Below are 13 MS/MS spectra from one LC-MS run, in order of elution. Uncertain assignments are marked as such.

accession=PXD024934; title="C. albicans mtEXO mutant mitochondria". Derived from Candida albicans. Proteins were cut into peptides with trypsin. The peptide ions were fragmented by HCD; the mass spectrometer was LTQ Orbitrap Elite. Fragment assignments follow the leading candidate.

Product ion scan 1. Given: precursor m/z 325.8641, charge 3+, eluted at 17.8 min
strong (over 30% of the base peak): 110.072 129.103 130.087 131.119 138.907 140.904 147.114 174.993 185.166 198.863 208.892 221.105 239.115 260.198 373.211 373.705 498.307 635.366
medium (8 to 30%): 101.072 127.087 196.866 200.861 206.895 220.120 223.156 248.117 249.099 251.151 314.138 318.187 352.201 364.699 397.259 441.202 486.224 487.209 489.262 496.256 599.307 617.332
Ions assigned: 101.072 [immonium Q], 110.072 [immonium H], 129.103 [y1-H2O], 130.087 [y1-NH3], 147.114 [y1], 185.166 [a2], 221.105 [internal HT-H2O], 223.156 [internal HI-CO], 239.115 [internal HT], 251.151 [internal HI], 260.198 [y2], 318.187 [y5^2], 352.201 [internal THI], 373.211 [y6-H2O^2], 373.705 [y6-NH3^2], 397.259 [y3], 489.262 [internal HTHI], 498.307 [y4], 635.366 [y5]
Hits:
- VIQHTHIK (99%)
Calculated monoisotopic mass: 974.5661 Da
Bond coverage: 5 of 7
From protein: ATP-binding cassette family ATPase (KRE30, Q5A2T2)
Protein's organism: Candida albicans
Order not fixed by the main ion series: V1-Q3

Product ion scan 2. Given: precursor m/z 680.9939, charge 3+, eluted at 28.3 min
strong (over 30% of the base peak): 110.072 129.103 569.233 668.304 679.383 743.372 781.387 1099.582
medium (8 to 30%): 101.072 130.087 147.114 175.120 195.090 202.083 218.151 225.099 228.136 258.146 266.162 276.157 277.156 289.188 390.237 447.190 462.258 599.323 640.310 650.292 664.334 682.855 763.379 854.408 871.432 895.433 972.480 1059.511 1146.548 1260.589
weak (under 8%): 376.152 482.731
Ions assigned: 101.072 [immonium Q], 110.072 [immonium H], 129.103 [y1-H2O], 130.087 [y1-NH3], 147.114 [y1], 202.083 [internal NS], 225.099 [b2], 228.136 [internal IN], 258.146 [y2-H2O], 276.157 [y2], 462.258 [y4], 482.731 [b9-H2O^2], 569.233 [b5], 599.323 [y5], 640.310 [a6], 650.292 [b6-H2O], 668.304 [b6], 743.372 [y7], 763.379 [b7-H2O], 781.387 [b7], 854.408 [y8-NH3], 871.432 [y8], 895.433 [b8], 972.480 [y9], 1059.511 [y10], 1146.548 [y11], 1260.589 [y12]
Hits:
- HSQTDVINSSTQGSHSVEK (99%)
Calculated monoisotopic mass: 2039.9508 Da
Bond coverage: 13 of 18
From protein: Ptr22p (PTR22, Q59ST2)
Protein's organism: Candida albicans
Order not fixed by the main ion series: H1-S2, Q3-D5, G13-S14, S16-V17

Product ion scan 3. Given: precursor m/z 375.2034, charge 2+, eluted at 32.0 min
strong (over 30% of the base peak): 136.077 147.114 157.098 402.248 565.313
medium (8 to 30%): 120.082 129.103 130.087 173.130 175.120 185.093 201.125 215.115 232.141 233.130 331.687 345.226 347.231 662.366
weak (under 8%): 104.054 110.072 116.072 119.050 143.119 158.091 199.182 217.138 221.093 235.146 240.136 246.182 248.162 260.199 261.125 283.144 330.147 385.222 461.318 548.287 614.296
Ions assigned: 136.077 [immonium Y], 157.098 [a2], 158.091 [y1-NH3], 175.120 [y1], 185.093 [b2], 215.115 [y2-NH3], 221.093 [internal YG], 232.141 [y2], 233.130 [internal PY-CO], 261.125 [internal PY], 330.147 [b3-H2O], 331.687 [y6^2], 345.226 [y3], 385.222 [y4-NH3], 402.248 [y4], 548.287 [y5-NH3], 565.313 [y5], 662.366 [y6]
Hits:
- SPYGLGR (99%)
Calculated monoisotopic mass: 748.3868 Da
Bond coverage: 6 of 6
From protein: Large ribosomal subunit protein uL23m (MRP20, A0A1D8PCJ1)
Protein's organism: Candida albicans
Order not fixed by the main ion series: none

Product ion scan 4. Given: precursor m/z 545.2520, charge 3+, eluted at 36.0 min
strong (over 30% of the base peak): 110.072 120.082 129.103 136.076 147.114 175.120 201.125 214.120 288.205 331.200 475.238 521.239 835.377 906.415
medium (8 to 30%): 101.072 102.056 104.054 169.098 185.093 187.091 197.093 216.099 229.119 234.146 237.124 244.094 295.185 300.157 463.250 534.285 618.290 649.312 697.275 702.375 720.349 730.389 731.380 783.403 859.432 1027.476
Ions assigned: 102.056 [immonium E], 110.072 [immonium H], 129.103 [y1-H2O], 136.076 [immonium Y], 147.114 [y1], 197.093 [b2-NH3], 214.120 [b2], 234.146 [y2], 331.200 [y3], 783.403 [y7], 1027.476 [y9]
Hits:
- VNETYDESDLHPSK (90%)
Calculated monoisotopic mass: 1632.7267 Da
Bond coverage: 6 of 13
From protein: DnaJ homolog 1, mitochondrial (MDJ1, A0A1D8PNQ8)
Protein's organism: Candida albicans
Order not fixed by the main ion series: V1-N2, E3-Y5, D6-E7, S8-H11

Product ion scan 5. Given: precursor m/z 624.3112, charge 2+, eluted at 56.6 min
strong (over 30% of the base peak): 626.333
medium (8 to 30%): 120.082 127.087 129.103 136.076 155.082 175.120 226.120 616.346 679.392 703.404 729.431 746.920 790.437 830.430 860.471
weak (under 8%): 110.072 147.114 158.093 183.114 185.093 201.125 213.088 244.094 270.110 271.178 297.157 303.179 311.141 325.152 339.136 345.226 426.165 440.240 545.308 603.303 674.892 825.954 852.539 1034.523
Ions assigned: 158.093 [y1-NH3], 175.120 [y1], 271.178 [y2-NH3], 345.226 [y3], 545.308 [y5], 616.346 [y6], 729.431 [y7], 860.471 [y8]
Hits:
- GSNEMIAAEGIR (99%)
Calculated monoisotopic mass: 1246.5976 Da
Bond coverage: 6 of 11
From protein: T-complex protein 1 subunit epsilon (CCT5, Q59Z12)
Protein's organism: Candida albicans
Order not fixed by the main ion series: G1-E4, A8-E9, G10-I11

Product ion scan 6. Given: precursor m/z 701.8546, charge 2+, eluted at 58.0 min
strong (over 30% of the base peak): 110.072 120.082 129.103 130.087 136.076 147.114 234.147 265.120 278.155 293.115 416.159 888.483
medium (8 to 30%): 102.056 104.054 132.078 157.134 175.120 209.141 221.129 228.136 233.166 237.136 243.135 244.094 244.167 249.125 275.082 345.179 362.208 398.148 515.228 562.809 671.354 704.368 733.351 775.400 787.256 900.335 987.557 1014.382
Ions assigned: 102.056 [immonium E], 110.072 [immonium H], 129.103 [y1-H2O], 130.087 [y1-NH3], 136.076 [immonium Y], 147.114 [y1], 209.141 [internal HV-CO], 228.136 [internal NL], 234.147 [y2], 237.136 [internal HV], 243.135 [internal LE], 345.179 [y3-H2O], 398.148 [b3-H2O], 416.159 [b3], 515.228 [b4], 562.809 [y10^2], 704.368 [y6], 775.400 [y7], 888.483 [y8], 987.557 [y9]
Hits:
- DYHVLANNLESK (99%)
Calculated monoisotopic mass: 1401.6888 Da
Bond coverage: 7 of 11
From protein: Small ribosomal subunit protein uS13 (RPS18, A0A1D8PQQ5)
Protein's organism: Candida albicans
Order not fixed by the main ion series: D1-Y2, N7-E10

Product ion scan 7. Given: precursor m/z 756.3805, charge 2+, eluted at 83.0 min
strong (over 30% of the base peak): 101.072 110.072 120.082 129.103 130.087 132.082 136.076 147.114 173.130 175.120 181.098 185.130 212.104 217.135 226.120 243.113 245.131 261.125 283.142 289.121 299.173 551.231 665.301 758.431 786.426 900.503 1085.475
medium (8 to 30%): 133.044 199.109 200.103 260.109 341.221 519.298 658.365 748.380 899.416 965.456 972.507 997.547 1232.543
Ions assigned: 120.082 [immonium F], 129.103 [y1-H2O], 130.087 [y1-NH3], 136.076 [immonium Y], 147.114 [y1]
Hits:
- GDPNATFVVYSVDK (60%)
- KPVTDAENC[Carbamidomethyl]HLAR as its M+1 isotope (15%)
- other (25%)
The fragments do not clearly separate these candidates.

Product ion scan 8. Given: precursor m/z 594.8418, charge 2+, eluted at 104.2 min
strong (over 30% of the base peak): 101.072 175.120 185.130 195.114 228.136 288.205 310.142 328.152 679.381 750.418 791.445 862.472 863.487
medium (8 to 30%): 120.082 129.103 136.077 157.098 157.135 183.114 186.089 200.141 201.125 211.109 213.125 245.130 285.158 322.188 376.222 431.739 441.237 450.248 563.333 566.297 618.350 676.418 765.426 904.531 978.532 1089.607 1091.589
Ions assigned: 101.072 [immonium Q], 120.082 [immonium F], 129.103 [a2], 157.098 [b2], 175.120 [y1], 285.158 [b3], 322.188 [y2], 450.248 [y3], 563.333 [y4], 676.418 [y5], 791.445 [y6], 904.531 [y7], 1089.607 [y9]
Hits:
- VGQLDIIQFR (99%)
Calculated monoisotopic mass: 1187.6663 Da
Bond coverage: 9 of 9
From protein: V-type proton ATPase subunit a (VPH1, Q59R99)
Protein's organism: Candida albicans
Order not fixed by the main ion series: none

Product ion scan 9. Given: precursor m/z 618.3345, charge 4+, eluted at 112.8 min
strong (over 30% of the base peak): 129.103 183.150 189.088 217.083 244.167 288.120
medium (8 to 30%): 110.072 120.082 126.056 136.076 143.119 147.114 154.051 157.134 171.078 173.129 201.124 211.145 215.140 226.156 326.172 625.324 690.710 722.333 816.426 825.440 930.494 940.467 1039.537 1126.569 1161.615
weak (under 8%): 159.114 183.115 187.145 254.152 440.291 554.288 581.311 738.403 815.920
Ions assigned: 110.072 [immonium H], 129.103 [y1-H2O], 147.114 [y1], 183.150 [internal LP-CO], 189.088 [a2], 211.145 [internal LP], 217.083 [b2], 226.156 [y2-H2O], 244.167 [y2], 288.120 [b3], 326.172 [internal PLD], 440.291 [y4], 554.288 [internal PLDLD], 581.311 [y10^2], 690.710 [y18^3], 722.333 [internal PMDHLQ], 930.494 [y16^2], 1161.615 [y10]
Hits:
- SEALPLDLDNIKPMDHLQPVPK (90%)
Calculated monoisotopic mass: 2469.2937 Da
Bond coverage: 8 of 21
From protein: Respiratory growth induced protein 1 (RGI1, Q59KG2)
Protein's organism: Candida albicans
Order not fixed by the main ion series: S1-E2, P5-L6, D7-K12, P13-Q18, P19-V20

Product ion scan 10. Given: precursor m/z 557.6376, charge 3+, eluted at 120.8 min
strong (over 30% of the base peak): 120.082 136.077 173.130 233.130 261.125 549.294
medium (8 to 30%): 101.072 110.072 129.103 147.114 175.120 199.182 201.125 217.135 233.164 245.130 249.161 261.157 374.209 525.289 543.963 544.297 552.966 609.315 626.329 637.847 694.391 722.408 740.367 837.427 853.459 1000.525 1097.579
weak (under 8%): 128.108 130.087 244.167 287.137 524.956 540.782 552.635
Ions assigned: 110.072 [immonium H], 120.082 [immonium F], 129.103 [y1-H2O], 130.087 [y1-NH3], 136.077 [immonium Y], 147.114 [y1], 173.130 [a2], 201.125 [b2], 217.135 [internal PF-CO], 233.130 [internal PY-CO], 245.130 [internal PF], 261.125 [internal PY], 261.157 [y2], 374.209 [internal LPY], 540.782 [y9-NH3^2], 549.294 [y9^2], 609.315 [internal PFINH], 626.329 [y5], 740.367 [y6], 853.459 [y7], 1000.525 [y8], 1097.579 [y9]
Hits:
- SLPYIPFINHLDNK (99%)
Calculated monoisotopic mass: 1669.8828 Da
Bond coverage: 8 of 13
From protein: V-type proton ATPase subunit H (VMA13, A0A1D8PSX0)
Protein's organism: Candida albicans
Order not fixed by the main ion series: S1-L2, P3-I5, H10-D12

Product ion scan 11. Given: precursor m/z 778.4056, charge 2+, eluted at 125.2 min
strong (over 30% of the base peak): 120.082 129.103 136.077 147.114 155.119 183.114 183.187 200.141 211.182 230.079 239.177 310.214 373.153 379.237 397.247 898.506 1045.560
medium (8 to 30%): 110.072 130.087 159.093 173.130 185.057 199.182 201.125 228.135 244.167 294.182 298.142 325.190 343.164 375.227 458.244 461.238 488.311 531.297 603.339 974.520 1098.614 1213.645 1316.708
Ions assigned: 129.103 [y1-H2O], 130.087 [y1-NH3], 147.114 [y1], 159.093 [immonium W], 200.141 [a2], 228.135 [b2], 325.190 [b3], 531.297 [y4]
Hits:
- NLPDSVVWNPWTK (90%)
Calculated monoisotopic mass: 1554.7831 Da
Bond coverage: 4 of 12
From protein: Glucose-6-phosphate 1-epimerase (CAALFM_C501230CA, Q5A1Q0)
Protein's organism: Candida albicans
Order not fixed by the main ion series: N1-L2, D4-N9, P10-T12

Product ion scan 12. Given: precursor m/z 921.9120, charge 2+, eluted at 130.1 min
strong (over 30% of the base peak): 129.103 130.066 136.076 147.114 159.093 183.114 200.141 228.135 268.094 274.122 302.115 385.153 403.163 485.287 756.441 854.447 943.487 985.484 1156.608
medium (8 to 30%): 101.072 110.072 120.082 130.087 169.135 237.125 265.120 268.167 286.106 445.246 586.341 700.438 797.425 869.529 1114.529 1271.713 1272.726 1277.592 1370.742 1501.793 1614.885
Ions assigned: 129.103 [y1-H2O], 130.087 [y1-NH3], 136.076 [immonium Y], 147.114 [y1], 159.093 [immonium W], 237.125 [internal TY-CO], 265.120 [internal TY], 274.122 [a2], 302.115 [b2], 385.153 [b3-H2O], 403.163 [b3], 797.425 [y6], 854.447 [y7], 985.484 [y8], 1114.529 [y9], 1277.592 [y10]
Hits:
- DWTYYEMGPYNYIK (99%)
Calculated monoisotopic mass: 1841.7971 Da
Bond coverage: 8 of 13
From protein: Long-chain fatty acid-CoA ligase (FAA4, A0A1D8PU56)
Protein's organism: Candida albicans
Order not fixed by the main ion series: D1-W2, P9-I13

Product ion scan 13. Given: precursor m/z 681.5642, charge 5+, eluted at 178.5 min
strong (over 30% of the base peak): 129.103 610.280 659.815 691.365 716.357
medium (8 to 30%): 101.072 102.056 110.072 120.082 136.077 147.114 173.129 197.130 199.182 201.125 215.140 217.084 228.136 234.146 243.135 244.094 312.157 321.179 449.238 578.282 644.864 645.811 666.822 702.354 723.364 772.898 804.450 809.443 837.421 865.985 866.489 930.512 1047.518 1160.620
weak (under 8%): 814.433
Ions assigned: 101.072 [immonium Q], 102.056 [immonium E], 110.072 [immonium H], 129.103 [y1-H2O], 147.114 [y1], 173.129 [internal IS-CO], 201.125 [internal IS], 215.140 [internal IE-CO], 217.084 [internal SE], 228.136 [b2], 234.146 [y2], 243.135 [internal IE], 244.094 [internal EN], 312.157 [internal PDV], 321.179 [y3], 449.238 [y4], 578.282 [y5], 610.280 [b11^2], 644.864 [y11^2], 659.815 [b12^2], 691.365 [y6], 716.357 [b13^2], 772.898 [b14^2], 804.450 [y7], 809.443 [y14^2], 837.421 [b15^2], 865.985 [y15^2], 866.489 [y15^2 isotope], 930.512 [y16^2], 1160.620 [y10]
Hits:
- VQAHGDRENPDVLIEISEIKDQLLLEQSSK (99%)
Calculated monoisotopic mass: 3402.7631 Da
Bond coverage: 16 of 29
From protein: Hgt2p (HGT2, Q59VZ0)
Protein's organism: Candida albicans
Order not fixed by the main ion series: V1-Q2, A3-D11, S17-I19, D21-L23